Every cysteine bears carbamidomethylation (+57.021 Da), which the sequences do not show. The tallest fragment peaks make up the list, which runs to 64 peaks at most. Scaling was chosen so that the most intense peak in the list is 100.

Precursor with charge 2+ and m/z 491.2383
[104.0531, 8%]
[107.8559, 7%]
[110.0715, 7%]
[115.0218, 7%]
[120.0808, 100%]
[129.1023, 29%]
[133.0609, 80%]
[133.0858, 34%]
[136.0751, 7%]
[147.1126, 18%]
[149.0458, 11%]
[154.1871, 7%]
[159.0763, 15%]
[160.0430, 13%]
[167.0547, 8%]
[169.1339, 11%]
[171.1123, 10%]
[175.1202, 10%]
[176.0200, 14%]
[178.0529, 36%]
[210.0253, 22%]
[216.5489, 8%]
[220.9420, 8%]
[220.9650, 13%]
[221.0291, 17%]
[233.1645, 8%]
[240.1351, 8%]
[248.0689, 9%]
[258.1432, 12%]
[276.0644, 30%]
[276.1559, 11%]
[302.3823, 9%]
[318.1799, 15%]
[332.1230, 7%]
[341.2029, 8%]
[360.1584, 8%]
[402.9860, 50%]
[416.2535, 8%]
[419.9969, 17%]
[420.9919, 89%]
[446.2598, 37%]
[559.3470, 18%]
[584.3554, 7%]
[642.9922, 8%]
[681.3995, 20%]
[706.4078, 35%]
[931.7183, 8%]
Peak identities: [(147.1126, "y1+ +K"), (276.1559, "y2+ +E"), (446.2598, "y4+ +GL"), (559.3470, "y5+ +L"), (706.4078, "y6+ +F"), (276.0644, "b2+ +DC"), (129.1023, "y1-H2O+"), (258.1432, "y2-H2O+"), (248.0689, "a2+"), (318.1799, "internal FLG"), (120.0808, "immonium F")]
Possible identities:
  DCFLGLEK (0.99)
Modifications: only the fixed ones
Precursor error: -1.7 ppm
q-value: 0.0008
Precursor neutral mass: 980.462 Da
Residues the ladder does not order: D1-C2, G5-L6

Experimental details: The proteins underwent trypsin digestion. The instrument was Orbitrap Fusion. Processing: isotope clusters collapsed and converted to charge 1; other peaks left as measured.